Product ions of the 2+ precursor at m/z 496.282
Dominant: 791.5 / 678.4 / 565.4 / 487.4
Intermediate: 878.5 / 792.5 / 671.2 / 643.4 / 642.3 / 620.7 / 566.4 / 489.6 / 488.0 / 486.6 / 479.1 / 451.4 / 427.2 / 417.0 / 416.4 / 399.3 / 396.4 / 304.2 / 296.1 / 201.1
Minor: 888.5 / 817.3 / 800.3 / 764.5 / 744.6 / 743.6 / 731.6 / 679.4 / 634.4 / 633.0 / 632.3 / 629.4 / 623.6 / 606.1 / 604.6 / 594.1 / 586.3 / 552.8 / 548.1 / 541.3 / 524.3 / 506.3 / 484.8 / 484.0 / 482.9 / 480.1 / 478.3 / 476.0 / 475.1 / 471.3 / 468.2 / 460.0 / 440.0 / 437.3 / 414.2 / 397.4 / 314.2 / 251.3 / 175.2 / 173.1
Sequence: LSLLNFER, 99%
PTMs: none | Chemical formula: C45H74N12O13 | Calculated monoisotopic mass: 990.5498 Da | Share of listed intensity explained: 58% | Order taken from the database: none
Peaks accounted for: 175.2 [y1] | 304.2 [y2] | 451.4 [y3] | 565.4 [y4] | 678.4 [y5] | 791.5 [y6] | 396.4 [y6²⁺] | 878.5 [y7] | 201.1 [b2] | 314.2 [b3] | 427.2 [b4] | 541.3 [b5] | 524.3 [b5-NH3] | 173.1 [a2] | 487.4 [parent-H2O²⁺] | 566.4 [y4 M+1] | 679.4 [y5 M+1] | 792.5 [y6 M+1]

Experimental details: Species in the dataset: Bathymodiolus thermophilus and Bathymodiolus azoricus. Recorded for this sample: material: gill tissue. enzyme=trypsin. Low-resolution MS/MS; allow 0.5 m/z on fragment masses.